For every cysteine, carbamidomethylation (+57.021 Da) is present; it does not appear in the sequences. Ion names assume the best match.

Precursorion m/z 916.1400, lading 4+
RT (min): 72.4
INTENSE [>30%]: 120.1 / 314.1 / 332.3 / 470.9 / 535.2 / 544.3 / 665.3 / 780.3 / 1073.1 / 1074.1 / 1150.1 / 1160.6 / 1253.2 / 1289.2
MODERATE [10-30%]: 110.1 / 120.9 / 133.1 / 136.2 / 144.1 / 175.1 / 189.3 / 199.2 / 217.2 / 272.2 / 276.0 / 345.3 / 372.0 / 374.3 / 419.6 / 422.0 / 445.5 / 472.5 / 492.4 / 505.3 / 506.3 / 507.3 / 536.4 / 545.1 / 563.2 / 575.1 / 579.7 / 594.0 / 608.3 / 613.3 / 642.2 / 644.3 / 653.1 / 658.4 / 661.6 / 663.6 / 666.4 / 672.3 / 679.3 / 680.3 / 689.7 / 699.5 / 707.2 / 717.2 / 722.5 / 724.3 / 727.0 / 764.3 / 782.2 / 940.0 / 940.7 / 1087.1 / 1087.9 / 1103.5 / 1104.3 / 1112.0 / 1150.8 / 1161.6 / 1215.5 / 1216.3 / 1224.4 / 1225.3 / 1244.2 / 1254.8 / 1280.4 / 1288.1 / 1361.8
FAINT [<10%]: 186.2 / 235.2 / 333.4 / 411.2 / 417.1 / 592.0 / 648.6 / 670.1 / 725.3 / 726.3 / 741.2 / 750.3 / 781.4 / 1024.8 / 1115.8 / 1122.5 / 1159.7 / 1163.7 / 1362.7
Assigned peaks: y1 at 175.1, y3 at 345.3, y4 at 505.3, y5 at 665.3, y6 at 780.3, y7++ at 470.9, y8++ at 544.3, y10 at 1215.5, y26+++ at 1073.1, b2 at 217.2, b3 at 332.3, b6 at 679.3, b18++ at 1103.5, b20++ at 1224.4, b22++ at 1288.1, b23++ at 1361.8, y18-H2O++ at 1074.1, b2-H2O at 199.2, b3-H2O at 314.1, imm. H at 110.1, imm. F at 120.1, imm. Y at 136.2, y5 iso1 at 666.4, y6 iso1 at 781.4
Candidate: DTDLFSHPTYCCVCAQHILQGAFCDCCGLR - 99%
Modifications: only the fixed ones | Molecular formula: C152H229N45O49S6 | Monoisotopic mass: 3660.5135 Da | Error: +4.7 ppm | Intensity explained: 34% | Bond coverage: 13 of 29 | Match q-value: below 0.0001 | Precursor neutral mass: 3660.531 Da | Residues whose order the peaks leave open: D1-T2, F5-S6, H7-I18, L19-Q20, G21-A22, G28-L29

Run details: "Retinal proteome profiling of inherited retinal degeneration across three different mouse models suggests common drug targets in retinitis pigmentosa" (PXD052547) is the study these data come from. The biological source of the sample is Mus musculus. The study profiles the retinal proteome of three inherited retinal degeneration mouse models (rd10, RhoP23H/WT and Rpe65 knockout) against age- and sex-matched wild-type mice to find shared disease pathways and drug targets in retinitis pigmentosa. Cohorts were raised at two institutions and measured in three facilities with data-dependent or data-independent acquisition. The runs here are P23H heterozygous retinas from one data-dependent acquisition cohort. Experimental condition: material: retina; genotype: RhoP23H/WT heterozygous; health: retinitis pigmentosa model (autosomal dominant). The digesting enzyme was trypsin. The mass spectrometer used was Orbitrap Fusion Lumos, with HCD as the fragmentation method. Fragment masses are of low resolution, good to about 0.5 m/z.